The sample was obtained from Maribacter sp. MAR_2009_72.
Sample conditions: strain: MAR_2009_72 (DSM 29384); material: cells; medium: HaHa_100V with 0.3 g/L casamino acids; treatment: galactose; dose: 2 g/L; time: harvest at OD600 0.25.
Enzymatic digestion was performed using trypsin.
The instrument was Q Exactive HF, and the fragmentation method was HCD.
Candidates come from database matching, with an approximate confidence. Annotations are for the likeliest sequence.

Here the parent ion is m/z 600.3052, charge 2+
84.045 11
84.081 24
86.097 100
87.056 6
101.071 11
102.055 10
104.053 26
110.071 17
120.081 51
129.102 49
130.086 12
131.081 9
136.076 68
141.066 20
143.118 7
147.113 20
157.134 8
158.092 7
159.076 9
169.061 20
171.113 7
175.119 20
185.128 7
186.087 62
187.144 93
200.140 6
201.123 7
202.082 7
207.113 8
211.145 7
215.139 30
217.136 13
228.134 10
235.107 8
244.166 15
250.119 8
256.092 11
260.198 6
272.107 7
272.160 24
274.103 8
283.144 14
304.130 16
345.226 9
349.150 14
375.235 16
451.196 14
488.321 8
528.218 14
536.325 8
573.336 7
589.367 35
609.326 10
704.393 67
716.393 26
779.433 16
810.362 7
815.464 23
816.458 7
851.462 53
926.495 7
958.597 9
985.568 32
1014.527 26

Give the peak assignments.
86.097 = imm. L/I | 87.056 = imm. N | 120.081 = imm. F | 136.076 = imm. Y | 158.092 = a2 | 169.061 = b2-NH3 | 175.119 = y1 | 186.087 = b2 | 187.144 = internal TL-CO | 201.123 = internal LS | 215.139 = internal TL | 349.150 = b3 | 375.235 = y3 | 488.321 = y4 | 589.367 = y5 | 704.393 = y6 | 851.462 = y7 | 1014.527 = y8

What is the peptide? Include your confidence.
ANYFN(deam)TLSLR
Estimated probability: 99%

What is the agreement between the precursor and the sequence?
Calculated m/z 600.3064 implies an error of -2.0 ppm.